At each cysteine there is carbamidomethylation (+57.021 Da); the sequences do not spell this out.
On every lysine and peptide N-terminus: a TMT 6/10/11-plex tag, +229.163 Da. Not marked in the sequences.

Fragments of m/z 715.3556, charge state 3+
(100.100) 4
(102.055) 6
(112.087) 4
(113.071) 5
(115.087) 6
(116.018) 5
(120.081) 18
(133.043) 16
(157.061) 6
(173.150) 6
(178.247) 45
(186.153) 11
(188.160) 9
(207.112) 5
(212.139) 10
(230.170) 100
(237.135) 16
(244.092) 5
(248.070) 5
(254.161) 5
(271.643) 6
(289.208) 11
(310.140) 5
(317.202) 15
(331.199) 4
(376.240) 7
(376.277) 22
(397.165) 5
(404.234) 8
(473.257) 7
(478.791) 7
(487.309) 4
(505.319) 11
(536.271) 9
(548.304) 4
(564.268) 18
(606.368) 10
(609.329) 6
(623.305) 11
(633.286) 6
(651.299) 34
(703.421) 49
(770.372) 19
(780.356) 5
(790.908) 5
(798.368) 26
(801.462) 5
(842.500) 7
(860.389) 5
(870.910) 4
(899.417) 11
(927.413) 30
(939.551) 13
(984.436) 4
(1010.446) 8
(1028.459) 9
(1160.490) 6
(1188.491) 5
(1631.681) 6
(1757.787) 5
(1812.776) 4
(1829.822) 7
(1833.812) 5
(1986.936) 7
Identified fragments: 376.277 [y1 +K], 505.319 [y2 +E], 606.368 [y3 +T], 703.421 [y4 +P], 478.791 [y6++ +PR], 609.329 [y8++ +TC], 790.908 [y11++ +SFE], 870.910 [y12++ +C], 317.202 [b1 +S], 404.234 [b2 +S], 564.268 [b3 +C], 651.299 [b4 +S], 798.368 [b5 +F], 927.413 [b6 +E], 1028.459 [b7 +T], 1188.491 [b8 +C], 487.309 [y2-H2O], 842.500 [y5-NH3], 939.551 [y6-NH3], 633.286 [b4-H2O], 780.356 [b5-H2O], 1010.446 [b7-H2O], 289.208 [a1], 376.240 [a2], 536.271 [a3], 623.305 [a4], 770.372 [a5], 899.417 [a6], 1160.490 [a8], 248.070 [SC internal], 254.161 [PR internal], 102.055 [Imm-E], 112.087 [Imm-R-NH3], 120.081 [Imm-F], 133.043 [Imm-C(cam)], 230.170 [whole tag]
Shortlist:
  SSCSFETCPRPTEK (very strong, 99%)
PTMs: only the fixed ones | Precursor mass error: +0.3 ppm | Intensity explained: 71% | Bonds covered: 12 of 13 | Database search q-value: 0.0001 | From protein: Myosin phosphatase Rho-interacting protein (MPRIP, Q6WCQ1) | Protein's organism: Homo sapiens

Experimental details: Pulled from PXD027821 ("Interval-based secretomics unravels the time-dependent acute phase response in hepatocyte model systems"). organism=Homo sapiens. Recorded for this sample: material: secretome (cell culture supernatant). Enzymatic digestion was performed using trypsin. MS/MS acquired on Q Exactive.